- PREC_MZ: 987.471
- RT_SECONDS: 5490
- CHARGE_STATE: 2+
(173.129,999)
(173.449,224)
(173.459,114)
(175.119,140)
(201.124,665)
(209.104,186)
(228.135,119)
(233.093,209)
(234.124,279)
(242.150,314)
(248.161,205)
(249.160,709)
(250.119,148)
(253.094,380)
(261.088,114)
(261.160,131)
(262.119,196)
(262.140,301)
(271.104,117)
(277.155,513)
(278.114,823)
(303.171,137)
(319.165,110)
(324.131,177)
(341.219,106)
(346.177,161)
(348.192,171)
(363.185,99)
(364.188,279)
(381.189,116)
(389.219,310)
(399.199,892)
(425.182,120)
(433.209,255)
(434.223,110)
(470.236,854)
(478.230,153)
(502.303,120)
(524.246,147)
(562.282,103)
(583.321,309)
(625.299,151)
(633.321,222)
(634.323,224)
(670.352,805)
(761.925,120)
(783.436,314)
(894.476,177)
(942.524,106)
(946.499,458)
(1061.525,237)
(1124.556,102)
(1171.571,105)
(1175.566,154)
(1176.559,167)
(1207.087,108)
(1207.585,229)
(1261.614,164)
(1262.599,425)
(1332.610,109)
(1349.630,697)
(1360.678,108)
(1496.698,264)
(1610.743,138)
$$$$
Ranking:
- SLYNFSSNDYLSLAHDK (confidence 99%)
Molecular formula: C88H128N22O30
Calculated mass: 1972.9167 Da
Share of listed intensity explained: 70%
Bonds covered: 14 of 16
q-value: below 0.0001
Taxon: Fusobacterium nucleatum
Precursor neutral mass: 1972.927 Da
Assigned peaks: 173.129 is a_2, 201.124 is b_2, 209.104 is internal AH, 234.124 is internal NF-CO, 249.160 is internal LY-CO, 250.119 is internal YN-CO, 253.094 is internal HD, 262.119 is internal NF, 262.140 is y_2, 277.155 is internal LY, 278.114 is internal YN, 324.131 is internal AHD, 346.177 is b_3-H2O, 364.188 is b_3, 381.189 is y_3-H2O, 399.199 is y_3, 425.182 is internal YNF, 470.236 is y_4, 478.230 is b_4, 583.321 is y_5, 625.299 is b_5, 670.352 is y_6, 783.436 is y_7, 946.499 is y_8, 1061.525 is y_9, 1175.566 is y_10, 1262.599 is y_11, 1332.610 is y_12-NH3, 1349.630 is y_12, 1496.698 is y_13, 1610.743 is y_14

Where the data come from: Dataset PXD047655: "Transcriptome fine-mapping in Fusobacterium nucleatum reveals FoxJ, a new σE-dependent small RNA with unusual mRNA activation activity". Sample species: Fusobacterium nucleatum subsp. nucleatum ATCC 23726. Experimental condition: strain: ATCC 23726; material: cells; genome: NZ_CP028109.1. The proteins were cleaved with trypsin. The spectra come from Orbitrap Fusion, and fragmentation was by HCD.